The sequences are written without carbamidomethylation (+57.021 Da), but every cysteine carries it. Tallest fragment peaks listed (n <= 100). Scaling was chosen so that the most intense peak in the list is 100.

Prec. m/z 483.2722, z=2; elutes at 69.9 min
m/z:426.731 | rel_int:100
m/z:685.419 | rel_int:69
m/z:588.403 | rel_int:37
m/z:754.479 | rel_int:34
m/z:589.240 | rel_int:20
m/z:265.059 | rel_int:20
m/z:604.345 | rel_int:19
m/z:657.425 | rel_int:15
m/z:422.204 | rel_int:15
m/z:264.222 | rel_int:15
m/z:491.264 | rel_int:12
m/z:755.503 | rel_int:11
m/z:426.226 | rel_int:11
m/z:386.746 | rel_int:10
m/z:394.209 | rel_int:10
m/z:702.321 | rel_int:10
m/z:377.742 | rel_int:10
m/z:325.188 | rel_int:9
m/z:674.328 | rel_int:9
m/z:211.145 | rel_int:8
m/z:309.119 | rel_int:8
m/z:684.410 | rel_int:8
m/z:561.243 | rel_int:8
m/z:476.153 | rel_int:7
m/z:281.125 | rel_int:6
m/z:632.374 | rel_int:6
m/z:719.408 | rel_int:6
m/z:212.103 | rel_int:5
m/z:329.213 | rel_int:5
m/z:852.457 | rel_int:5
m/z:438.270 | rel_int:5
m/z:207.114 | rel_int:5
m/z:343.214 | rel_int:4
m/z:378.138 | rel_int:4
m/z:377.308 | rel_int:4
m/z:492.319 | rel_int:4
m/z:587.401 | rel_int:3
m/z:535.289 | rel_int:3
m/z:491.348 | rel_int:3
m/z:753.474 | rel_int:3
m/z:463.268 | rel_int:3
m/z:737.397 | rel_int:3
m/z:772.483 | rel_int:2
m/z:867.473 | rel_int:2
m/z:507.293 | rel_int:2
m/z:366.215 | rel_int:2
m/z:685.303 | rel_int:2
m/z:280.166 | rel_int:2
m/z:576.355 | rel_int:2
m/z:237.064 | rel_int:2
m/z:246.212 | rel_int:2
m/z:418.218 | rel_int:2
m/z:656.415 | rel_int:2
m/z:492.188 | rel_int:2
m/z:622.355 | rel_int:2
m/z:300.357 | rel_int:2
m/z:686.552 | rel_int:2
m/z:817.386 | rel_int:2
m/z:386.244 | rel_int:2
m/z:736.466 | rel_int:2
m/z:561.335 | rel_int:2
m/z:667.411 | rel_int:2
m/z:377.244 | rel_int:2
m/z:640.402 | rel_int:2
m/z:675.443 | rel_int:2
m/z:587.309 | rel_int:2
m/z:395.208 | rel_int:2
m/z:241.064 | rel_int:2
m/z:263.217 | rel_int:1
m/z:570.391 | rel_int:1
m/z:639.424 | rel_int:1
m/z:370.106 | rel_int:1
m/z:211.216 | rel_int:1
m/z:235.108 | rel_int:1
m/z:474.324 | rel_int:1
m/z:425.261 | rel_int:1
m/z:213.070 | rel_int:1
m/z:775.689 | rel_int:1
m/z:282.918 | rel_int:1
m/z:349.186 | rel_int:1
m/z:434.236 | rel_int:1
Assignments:
ion	m/z
y2 +LK[Label:2H(4)]	264.222
y3 +I	377.308
y4 +N	491.348
y5 +P	588.403
y7 +PS[Phospho]	852.457
y7++	426.731
b2 +IP	211.145
b3 +S[Phospho]	378.138
b5 +PN	589.240
b6 +I	702.321
y2-H2O	246.212
y4-NH3	474.324
y6-H3PO4	657.425
y6-H2O	737.397
y6-H3PO4++	329.213
y7-H3PO4	754.479
y7-H3PO4++	377.742
y7-NH3++	418.218
b3-H3PO4	280.166
b5-H3PO4	491.264
b6-H3PO4	604.345
b6-NH3	685.303
a5	561.243
a6	674.328
int(PN)	212.103
int(PS[Phospho]-CO)	237.064
int(PS[Phospho])	265.059
int(PNI)	325.188
int(PNIL)	438.270
int(PS[Phospho]PN)	476.153
int(S[Phospho]PNI)	492.188
Proposed peptides:
  IPS[Phospho]PNILK[Label:2H(4)] - 0.99
Mods: phosphorylation on S3 and a SILAC label on K8 | Elemental formula: C41H69[2H]4N10O14P | Calculated monoisotopic mass: 964.5296 Da | Cleavages seen: 6 of 7 | Protein match: Zinc finger protein 318 (ZNF318, Q5VUA4) | Position in protein: 2099-2106 | Order not shown by the fragments: L7-K8

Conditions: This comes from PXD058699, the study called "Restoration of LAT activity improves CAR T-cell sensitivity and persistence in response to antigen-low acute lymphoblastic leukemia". The sample was prepared from Homo sapiens. Experimental condition: strain: Jurkat (CD22BBz CAR clone) co-incubated with NALM6; material: cells; time: 15 min co-incubation; extract: phosphopeptides (TiO2 and Fe-NTA enrichment); fraction: high pH fraction 6. Protein cleavage by trypsin. These are HCD spectra acquired on Q Exactive HF-X.